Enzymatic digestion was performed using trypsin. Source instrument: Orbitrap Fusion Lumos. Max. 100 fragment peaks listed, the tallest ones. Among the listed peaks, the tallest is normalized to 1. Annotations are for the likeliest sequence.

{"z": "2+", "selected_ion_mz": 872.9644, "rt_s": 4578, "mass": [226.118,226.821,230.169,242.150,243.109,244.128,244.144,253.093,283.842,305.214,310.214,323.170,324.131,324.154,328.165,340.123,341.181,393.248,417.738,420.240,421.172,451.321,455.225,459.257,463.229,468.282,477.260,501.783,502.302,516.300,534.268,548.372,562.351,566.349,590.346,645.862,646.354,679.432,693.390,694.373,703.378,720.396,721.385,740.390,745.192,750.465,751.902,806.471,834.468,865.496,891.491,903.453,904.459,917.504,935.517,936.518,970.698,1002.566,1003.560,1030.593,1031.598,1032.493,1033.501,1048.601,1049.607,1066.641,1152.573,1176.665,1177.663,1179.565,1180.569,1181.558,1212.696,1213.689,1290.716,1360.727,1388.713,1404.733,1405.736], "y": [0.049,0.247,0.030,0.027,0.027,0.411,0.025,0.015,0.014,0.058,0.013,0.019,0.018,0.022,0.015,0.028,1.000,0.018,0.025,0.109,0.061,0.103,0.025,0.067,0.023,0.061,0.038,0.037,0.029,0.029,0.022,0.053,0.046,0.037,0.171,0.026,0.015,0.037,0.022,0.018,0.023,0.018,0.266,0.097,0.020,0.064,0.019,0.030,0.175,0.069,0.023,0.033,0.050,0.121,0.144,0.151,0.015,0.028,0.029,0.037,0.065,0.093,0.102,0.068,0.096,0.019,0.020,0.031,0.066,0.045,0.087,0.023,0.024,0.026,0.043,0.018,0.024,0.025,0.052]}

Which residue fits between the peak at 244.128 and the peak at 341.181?
The gap equals 97.053 and corresponds to proline (P), which has a residue mass of 97.053.

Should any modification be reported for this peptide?
Yes, the peptide is modified: a TMTpro tag on the N-terminus.

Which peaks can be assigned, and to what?
341.181 = y3 | 244.128 = y2 | 721.385 = b4 | 834.468 = b5 | 590.346 = b3 | 936.518 = b6 M+1 | 935.517 = b6 | 917.504 = b6-H2O | 420.240 = b1 | 1048.601 = b7 | 305.214 = cleaved tag | 226.118 = y2-H2O | 562.351 = a3 | 477.260 = b2 | 1030.593 = b7-H2O | 1176.665 = b8 | 806.471 = a5 | 243.109 = internal QN | 242.150 = internal LQ | 455.225 = y4 | 1404.733 = b10 | 703.378 = b4-H2O | 693.390 = a4 | 324.154 = y3-NH3 | 323.170 = y3-H2O

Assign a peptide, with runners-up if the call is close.
[TMTpro]-DGLMLTLQNNPPQ
Chance of being right: 0.99
Close rivals: n/a